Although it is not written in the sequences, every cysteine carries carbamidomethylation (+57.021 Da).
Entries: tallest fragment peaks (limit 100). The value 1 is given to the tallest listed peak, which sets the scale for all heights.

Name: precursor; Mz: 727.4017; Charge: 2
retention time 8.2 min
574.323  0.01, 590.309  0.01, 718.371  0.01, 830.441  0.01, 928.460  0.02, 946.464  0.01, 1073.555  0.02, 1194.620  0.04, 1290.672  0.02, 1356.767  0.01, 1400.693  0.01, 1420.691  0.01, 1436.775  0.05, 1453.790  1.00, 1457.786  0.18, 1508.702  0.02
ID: PAVLKDQQGQELK (90%)
PTMs: none | Elemental formula: C63H108N18O21 | Mass error: -3.3 ppm | Share of listed intensity explained: 8% | Bond coverage: 5 of 12 | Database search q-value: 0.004 | Source protein: Oxidation resistance protein 1 (Oxr1, Q4KMM3) | Protein positions: 473-485 | Organism: Mus musculus | Order taken from the database: A2-L4, K5-D6, G9-E11, L12-K13
Peaks accounted for: 574.323 y5; 830.441 y7; 1073.555 y9; 1194.620 b11; 1290.672 b12-NH3; 1356.767 y12

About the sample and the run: Organism: Mus musculus. The sample: extract: BONCAT-labelled protein enrichment (DBCO beads). Cleavage enzyme: trypsin. Spectra from timsTOF Pro.